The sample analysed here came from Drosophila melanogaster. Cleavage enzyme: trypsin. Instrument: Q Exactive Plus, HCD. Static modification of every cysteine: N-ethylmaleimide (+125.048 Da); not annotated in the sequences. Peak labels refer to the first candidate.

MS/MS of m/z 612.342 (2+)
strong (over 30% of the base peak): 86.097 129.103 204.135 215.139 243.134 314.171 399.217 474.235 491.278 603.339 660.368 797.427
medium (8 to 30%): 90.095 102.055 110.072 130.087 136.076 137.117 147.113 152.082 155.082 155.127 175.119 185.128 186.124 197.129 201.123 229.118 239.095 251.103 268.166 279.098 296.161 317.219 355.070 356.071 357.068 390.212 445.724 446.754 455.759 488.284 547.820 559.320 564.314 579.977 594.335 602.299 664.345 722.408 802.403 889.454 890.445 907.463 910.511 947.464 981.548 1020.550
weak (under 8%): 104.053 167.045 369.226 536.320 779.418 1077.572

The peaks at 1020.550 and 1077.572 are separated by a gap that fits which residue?
Spacing 57.022 -> glycine (G), residue mass 57.021.

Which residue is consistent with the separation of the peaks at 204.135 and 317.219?
The observed gap, 113.084, agrees with the residue mass of leucine or isoleucine (L/I), 113.084.

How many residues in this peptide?
Peptide length = 12 residues.

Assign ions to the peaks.
86.097 (immonium L/I); 102.055 (a1); 110.072 (immonium H); 129.103 (y1-H2O); 130.087 (y1-NH3); 147.113 (y1); 185.128 (LA internal); 186.124 (y2-H2O); 204.135 (y2); 215.139 (a2); 243.134 (b2); 296.161 (b3-H2O); 314.171 (b3); 317.219 (y3); 390.212 (y8-H2O(2+)); 399.217 (y8(2+)); 445.724 (b9-NH3(2+)); 446.754 (y9-H2O(2+)); 455.759 (y9(2+)); 488.284 (y5); 491.278 (y10(2+)); 536.320 (a5); 547.820 (y11(2+)); 559.320 (y6); 564.314 (b5); 603.339 (precursor-H2O(2+)); 660.368 (y7); 779.418 (y8-H2O); 797.427 (y8); 889.454 (b9-H2O); 890.445 (b9-NH3); 907.463 (b9); 910.511 (y9); 981.548 (y10); 1020.550 (b10); 1077.572 (b11)

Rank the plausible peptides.
ELALHTAGNIGK
Estimated confidence: very strong

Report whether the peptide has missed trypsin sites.
There are none.

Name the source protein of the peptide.
Ribosome biogenesis protein NOP53 (CG1785, Q9W3C2), residues 180 to 191.

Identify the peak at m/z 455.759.
m/z 455.759, ion y9(2+), the last 9 residues (LHTAGNIGK), charge 2+.